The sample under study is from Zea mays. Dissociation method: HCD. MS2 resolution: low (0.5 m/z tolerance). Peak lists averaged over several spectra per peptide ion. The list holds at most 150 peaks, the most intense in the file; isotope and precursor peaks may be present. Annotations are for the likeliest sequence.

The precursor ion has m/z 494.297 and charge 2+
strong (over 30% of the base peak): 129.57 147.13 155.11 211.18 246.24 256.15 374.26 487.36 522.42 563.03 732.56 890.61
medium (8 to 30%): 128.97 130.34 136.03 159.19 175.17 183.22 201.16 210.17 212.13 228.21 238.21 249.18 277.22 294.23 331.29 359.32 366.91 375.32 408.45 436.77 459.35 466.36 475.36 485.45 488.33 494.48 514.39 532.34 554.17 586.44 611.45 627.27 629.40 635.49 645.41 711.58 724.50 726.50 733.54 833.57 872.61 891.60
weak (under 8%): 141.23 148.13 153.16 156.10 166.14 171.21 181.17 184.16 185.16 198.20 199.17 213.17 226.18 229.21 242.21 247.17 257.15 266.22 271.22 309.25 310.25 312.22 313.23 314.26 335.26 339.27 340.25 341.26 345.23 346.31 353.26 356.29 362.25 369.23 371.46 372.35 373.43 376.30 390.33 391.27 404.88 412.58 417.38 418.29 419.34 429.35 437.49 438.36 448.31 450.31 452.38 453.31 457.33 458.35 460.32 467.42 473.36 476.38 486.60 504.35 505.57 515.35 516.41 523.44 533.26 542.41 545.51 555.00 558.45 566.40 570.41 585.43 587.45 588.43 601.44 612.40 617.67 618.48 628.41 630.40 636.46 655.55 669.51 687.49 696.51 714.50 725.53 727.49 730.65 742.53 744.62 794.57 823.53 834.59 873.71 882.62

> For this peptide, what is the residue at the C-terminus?
Lysine (K).

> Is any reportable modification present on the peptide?
Nope.

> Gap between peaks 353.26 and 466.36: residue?
Between the peaks lies a gap of 113.10, matching leucine or isoleucine (L/I), for which the residue mass is 113.08.

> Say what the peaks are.
147.13 [y1 +K]; 246.24 [y2 +V]; 359.32 [y3 +I]; 522.42 [y4 +Y]; 635.49 [y5 +I]; 732.56 [y6 +P]; 366.91 [y6(2+)]; 833.57 [y7 +T]; 890.61 [y8 +G]; 155.11 [b2 +PG]; 256.15 [b3 +T]; 353.26 [b4 +P]; 466.36 [b5 +I]; 629.40 [b6 +Y]; 742.53 [b7 +I]; 872.61 [y8-H2O]; 238.21 [b3-H2O]; 335.26 [b4-H2O]; 448.31 [b5-H2O]; 611.45 [b6-H2O]; 724.50 [b7-H2O]; 823.53 [b8-H2O]; 228.21 [a3 or y2-H2O]; 485.45 [parent-H2O(2+)]; 136.03 [imm. Y]; 467.42 [b5 M+1]; 523.44 [y4 M+1]; 612.40 [b6-H2O M+1]; 630.40 [b6 M+1]; 636.46 [y5 M+1]; 725.53 [b7-H2O M+1]; 733.54 [y6 M+1]; 834.59 [y7 M+1]; 873.71 [y8-H2O M+1]; 891.60 [y8 M+1]

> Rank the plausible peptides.
  PGTPIYIVK (0.99)

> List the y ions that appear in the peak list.
y1, y2, y3, y4, y5, y6, y7 and y8.

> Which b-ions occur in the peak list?
b2, b3, b4, b5, b6 and b7.

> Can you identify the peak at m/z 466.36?
For m/z 466.36, the assignment is b5: the first 5 residues (PGTPI), charge 1+.